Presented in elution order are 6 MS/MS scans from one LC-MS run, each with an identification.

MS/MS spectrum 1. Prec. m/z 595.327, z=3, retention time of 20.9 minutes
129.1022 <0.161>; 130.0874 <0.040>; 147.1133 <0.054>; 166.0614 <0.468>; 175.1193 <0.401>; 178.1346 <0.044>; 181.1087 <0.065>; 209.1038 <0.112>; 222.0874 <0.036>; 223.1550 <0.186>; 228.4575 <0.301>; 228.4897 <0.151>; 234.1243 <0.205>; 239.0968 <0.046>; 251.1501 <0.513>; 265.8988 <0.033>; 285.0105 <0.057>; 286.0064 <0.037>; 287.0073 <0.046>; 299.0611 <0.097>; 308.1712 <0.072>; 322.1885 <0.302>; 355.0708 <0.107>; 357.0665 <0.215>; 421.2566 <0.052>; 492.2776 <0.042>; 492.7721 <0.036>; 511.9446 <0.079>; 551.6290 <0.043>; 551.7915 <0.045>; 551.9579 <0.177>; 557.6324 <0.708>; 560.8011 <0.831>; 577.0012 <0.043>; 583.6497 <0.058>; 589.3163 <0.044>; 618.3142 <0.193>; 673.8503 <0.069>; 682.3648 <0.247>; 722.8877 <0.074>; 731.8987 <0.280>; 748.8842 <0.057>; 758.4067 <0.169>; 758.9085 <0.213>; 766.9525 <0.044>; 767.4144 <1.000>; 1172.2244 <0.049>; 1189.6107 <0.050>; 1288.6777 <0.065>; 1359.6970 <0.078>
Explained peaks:
m/z 175.1193: y1
m/z 181.1087: internal HA-CO
m/z 209.1038: internal HA
m/z 223.1550: a2
m/z 251.1501: b2
m/z 308.1712: internal HAV
m/z 322.1885: b3
m/z 421.2566: b4
m/z 492.2776: y9++
m/z 511.9446: y14+++
m/z 551.7915: y10-H2O++
m/z 557.6324: y15+++
m/z 560.8011: y10++
m/z 589.3163: parent-H2O+++
m/z 618.3142: y11++
m/z 673.8503: y12-NH3++
m/z 682.3648: y12++
m/z 722.8877: y13-H2O++
m/z 731.8987: y13++
m/z 758.4067: y14-H2O++
m/z 758.9085: y14-NH3++
m/z 767.4144: y14++
Putative IDs:
1. IHAVKDHGLQAPRADR [probable]

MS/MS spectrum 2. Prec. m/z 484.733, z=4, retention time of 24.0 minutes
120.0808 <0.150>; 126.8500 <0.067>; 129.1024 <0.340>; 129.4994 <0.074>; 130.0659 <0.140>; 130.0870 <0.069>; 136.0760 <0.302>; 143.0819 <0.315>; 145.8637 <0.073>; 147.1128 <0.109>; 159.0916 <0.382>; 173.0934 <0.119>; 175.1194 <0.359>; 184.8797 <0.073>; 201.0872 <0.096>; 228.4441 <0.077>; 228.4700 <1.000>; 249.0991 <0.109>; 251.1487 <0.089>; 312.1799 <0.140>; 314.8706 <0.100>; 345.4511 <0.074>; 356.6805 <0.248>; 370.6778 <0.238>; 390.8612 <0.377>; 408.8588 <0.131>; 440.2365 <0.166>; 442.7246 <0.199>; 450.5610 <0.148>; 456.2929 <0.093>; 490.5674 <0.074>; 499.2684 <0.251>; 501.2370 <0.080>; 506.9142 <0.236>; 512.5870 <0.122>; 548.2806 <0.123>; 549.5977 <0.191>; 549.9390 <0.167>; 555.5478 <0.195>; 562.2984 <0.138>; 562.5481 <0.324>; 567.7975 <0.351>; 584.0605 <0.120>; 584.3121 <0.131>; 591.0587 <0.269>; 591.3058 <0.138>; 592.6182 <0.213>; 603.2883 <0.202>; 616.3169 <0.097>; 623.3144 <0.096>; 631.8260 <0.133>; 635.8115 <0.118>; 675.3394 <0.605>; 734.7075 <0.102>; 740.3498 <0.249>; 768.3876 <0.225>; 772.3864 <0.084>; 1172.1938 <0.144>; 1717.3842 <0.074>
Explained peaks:
m/z 143.0819: b2
m/z 159.0916: imm W
m/z 175.1194: y1
m/z 442.7246: y8++
m/z 450.5610: y12+++
m/z 499.2684: y9++
m/z 512.5870: y13+++
m/z 567.7975: y10++
m/z 623.3144: y11-NH3++
m/z 631.8260: y11++
m/z 675.3394: y12++
m/z 768.3876: y13++
Putative IDs:
1. AAEEWSQHINGASHSRR [confident]

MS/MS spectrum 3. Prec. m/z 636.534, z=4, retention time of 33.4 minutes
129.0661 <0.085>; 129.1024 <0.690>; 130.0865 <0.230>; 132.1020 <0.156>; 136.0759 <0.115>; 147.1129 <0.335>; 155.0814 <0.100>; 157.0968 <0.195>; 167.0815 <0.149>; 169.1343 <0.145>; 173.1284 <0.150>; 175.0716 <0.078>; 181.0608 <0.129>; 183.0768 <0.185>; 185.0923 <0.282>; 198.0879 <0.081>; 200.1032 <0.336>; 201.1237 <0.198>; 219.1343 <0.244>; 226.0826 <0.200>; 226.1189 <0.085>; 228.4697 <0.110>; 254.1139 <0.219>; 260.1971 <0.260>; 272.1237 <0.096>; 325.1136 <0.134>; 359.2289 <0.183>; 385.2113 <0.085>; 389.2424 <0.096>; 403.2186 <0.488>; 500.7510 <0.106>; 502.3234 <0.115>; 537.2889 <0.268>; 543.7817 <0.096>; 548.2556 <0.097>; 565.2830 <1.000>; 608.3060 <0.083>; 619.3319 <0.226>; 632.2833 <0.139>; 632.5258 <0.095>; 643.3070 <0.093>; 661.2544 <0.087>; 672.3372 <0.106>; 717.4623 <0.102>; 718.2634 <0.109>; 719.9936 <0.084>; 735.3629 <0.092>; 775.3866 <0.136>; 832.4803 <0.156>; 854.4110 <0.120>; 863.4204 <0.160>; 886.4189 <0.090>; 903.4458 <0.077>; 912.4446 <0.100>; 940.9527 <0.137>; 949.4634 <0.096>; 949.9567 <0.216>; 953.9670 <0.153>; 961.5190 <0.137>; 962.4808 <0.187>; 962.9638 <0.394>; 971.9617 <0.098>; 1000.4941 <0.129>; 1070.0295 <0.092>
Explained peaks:
m/z 129.1024: y1-H2O
m/z 130.0865: y1-NH3
m/z 136.0759: imm Y
m/z 147.1129: y1
m/z 226.0826: b2-NH3
m/z 260.1971: y2
m/z 359.2289: y6++
m/z 389.2424: y3
m/z 502.3234: y4
m/z 632.2833: parent-NH3++++
m/z 643.3070: y16+++
m/z 661.2544: b12-H2O++
m/z 832.4803: y7
m/z 854.4110: y14-H2O++
m/z 863.4204: y14++
m/z 961.5190: y8
Putative IDs:
1. QNGSNDSDRYSDNEEDSKIELK [probable]

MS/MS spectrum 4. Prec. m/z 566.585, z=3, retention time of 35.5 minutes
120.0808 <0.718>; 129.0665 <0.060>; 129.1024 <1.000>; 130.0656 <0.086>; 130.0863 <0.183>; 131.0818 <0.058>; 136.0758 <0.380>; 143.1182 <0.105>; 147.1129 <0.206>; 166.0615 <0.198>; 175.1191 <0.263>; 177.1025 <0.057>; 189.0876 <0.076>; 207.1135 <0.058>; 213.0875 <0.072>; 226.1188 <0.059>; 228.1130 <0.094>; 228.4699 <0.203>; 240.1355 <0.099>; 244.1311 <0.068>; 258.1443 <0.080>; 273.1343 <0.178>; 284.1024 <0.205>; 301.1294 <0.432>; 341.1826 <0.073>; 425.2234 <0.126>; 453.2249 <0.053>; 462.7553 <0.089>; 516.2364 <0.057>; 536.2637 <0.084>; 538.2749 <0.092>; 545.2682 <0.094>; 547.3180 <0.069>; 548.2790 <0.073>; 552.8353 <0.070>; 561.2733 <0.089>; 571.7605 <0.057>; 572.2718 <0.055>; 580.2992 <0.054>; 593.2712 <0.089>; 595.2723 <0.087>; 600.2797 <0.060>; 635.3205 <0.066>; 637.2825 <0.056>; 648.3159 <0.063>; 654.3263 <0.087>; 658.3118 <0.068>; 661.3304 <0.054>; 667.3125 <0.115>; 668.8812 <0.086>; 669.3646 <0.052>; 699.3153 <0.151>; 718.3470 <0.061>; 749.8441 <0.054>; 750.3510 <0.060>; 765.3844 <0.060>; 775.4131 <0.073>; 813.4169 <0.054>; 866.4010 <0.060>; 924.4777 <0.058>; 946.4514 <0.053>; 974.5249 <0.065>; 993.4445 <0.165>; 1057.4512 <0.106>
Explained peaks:
m/z 120.0808: imm F
m/z 136.0758: imm Y
m/z 175.1191: y1
m/z 273.1343: a2
m/z 301.1294: b2
m/z 341.1826: internal PDK
m/z 453.2249: y3
m/z 536.2637: y4-CH4SO
m/z 561.2733: y10-CH4SO++
m/z 593.2712: y10++
m/z 667.3125: y12-CH4SO++
m/z 699.3153: y12++
m/z 993.4445: y9-CH4SO
m/z 1057.4512: y9
Putative IDs:
1. YHPDKGGDEVM(ox)FMR [probable]
2. YHPDKGGDEVMFM(ox)R [unlikely]
Same sequence; the site is what is uncertain.

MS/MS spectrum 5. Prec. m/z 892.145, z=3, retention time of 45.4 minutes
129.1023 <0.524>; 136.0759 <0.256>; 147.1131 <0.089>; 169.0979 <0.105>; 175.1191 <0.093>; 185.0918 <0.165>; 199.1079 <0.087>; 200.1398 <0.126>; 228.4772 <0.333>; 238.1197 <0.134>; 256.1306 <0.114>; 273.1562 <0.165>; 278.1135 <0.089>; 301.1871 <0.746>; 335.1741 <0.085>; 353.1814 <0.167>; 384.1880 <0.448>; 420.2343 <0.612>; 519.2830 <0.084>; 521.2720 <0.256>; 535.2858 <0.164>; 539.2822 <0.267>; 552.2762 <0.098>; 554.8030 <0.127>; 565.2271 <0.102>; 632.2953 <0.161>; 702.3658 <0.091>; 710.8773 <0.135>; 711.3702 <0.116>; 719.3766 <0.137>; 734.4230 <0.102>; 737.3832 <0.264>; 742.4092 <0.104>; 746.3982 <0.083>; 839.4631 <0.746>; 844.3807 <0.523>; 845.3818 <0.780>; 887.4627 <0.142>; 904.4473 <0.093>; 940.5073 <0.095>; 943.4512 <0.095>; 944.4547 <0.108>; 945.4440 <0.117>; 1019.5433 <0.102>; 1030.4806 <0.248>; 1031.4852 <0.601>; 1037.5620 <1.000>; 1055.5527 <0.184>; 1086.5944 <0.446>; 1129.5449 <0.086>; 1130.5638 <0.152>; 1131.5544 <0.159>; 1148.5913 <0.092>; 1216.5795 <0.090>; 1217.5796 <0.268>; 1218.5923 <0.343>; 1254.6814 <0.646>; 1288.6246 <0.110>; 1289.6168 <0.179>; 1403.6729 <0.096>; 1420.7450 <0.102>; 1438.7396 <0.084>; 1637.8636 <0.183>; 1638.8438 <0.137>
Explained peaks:
m/z 129.1023: y1-H2O
m/z 147.1131: y1
m/z 169.0979: internal AP
m/z 185.0918: internal PS
m/z 199.1079: internal PT
m/z 200.1398: b2
m/z 238.1197: internal PSA-H2O
m/z 256.1306: internal PSA
m/z 301.1871: y3
m/z 353.1814: internal APPS
m/z 384.1880: internal PSAQ
m/z 420.2343: y9++
m/z 519.2830: y11++
m/z 521.2720: internal PAPPSA
m/z 535.2858: b12-NH3++
m/z 539.2822: internal PPSASV
m/z 552.2762: internal PAPSAQ
m/z 702.3658: y15-NH3++
m/z 710.8773: y15++
m/z 711.3702: b16-NH3++
m/z 734.4230: b8
m/z 737.3832: y16-H2O++
m/z 742.4092: y8
m/z 746.3982: y16++
m/z 839.4631: y9
m/z 940.5073: y10
m/z 1019.5433: y11-H2O
m/z 1037.5620: y11
m/z 1086.5944: b12
m/z 1148.5913: y12-NH3
m/z 1254.6814: b14
m/z 1420.7450: y15
m/z 1637.8636: b18
Putative IDs:
1. AKPPTAPAPPSAPAPSAQPTPPSASVPGK [probable]
Further peaks fit a co-eluting peptide: TDYNASVSVPDSSGPER [z=2] - y1 175.1191, b5 565.2271, y6 632.2953, y8 844.3807, y9 943.4512, y10 1030.4806, y11 1129.5449, y12 1216.5795

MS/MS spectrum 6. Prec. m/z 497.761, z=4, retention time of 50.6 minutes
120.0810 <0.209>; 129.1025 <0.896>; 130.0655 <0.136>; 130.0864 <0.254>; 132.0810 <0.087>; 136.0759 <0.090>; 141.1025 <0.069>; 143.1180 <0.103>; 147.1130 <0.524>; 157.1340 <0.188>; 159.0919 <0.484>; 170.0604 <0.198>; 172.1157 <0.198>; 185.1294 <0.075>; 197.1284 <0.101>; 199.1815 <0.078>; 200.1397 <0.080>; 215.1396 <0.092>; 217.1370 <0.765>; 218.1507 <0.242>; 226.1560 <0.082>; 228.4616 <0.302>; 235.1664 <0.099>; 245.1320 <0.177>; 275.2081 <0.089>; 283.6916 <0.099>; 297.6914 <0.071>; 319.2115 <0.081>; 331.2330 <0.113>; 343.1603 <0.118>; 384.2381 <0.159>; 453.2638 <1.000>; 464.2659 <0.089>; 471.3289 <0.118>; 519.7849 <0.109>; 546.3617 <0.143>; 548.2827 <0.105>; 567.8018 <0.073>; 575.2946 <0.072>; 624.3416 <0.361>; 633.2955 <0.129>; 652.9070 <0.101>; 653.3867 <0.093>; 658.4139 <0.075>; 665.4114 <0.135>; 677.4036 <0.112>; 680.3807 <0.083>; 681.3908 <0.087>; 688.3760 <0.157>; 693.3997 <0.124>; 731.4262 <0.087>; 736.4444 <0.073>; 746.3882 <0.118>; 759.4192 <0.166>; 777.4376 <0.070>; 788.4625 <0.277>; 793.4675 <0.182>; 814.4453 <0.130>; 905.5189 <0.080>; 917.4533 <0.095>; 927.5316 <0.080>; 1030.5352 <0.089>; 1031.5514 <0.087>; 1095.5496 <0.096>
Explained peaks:
m/z 120.0810: imm F
m/z 129.1025: y1-H2O
m/z 130.0864: y1-NH3
m/z 147.1130: y1
m/z 159.0919: imm W
m/z 343.1603: internal IDN
m/z 464.2659: y8++
m/z 471.3289: y4
m/z 519.7849: y9-H2O++
m/z 633.2955: b6
m/z 746.3882: b7
m/z 814.4453: y7
m/z 927.5316: y8
Putative IDs:
1. KGFNEGLWEIDNNPKVK [probable]
Further peaks fit a co-eluting peptide: LNRLPAAGVGDMVM(ox)ATVKK [z=4] - y2 275.2081, b3 384.2381, y5 546.3617, b6 665.4114, y6 693.3997, b7 736.4444, b8 793.4675, y10 1095.5496

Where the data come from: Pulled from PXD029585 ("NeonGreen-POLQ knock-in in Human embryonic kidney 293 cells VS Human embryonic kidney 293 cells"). The sample was sourced from Homo sapiens. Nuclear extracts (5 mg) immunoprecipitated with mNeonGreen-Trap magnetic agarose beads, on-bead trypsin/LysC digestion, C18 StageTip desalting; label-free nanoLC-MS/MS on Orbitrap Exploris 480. Sample details: strain: HEK-293T; material: nuclear extract; extract: mNeonGreen-Trap immunoprecipitation. Protein digestion was performed with trypsin. The fragmentation method was HCD, and the measurements were made on Orbitrap Exploris 480.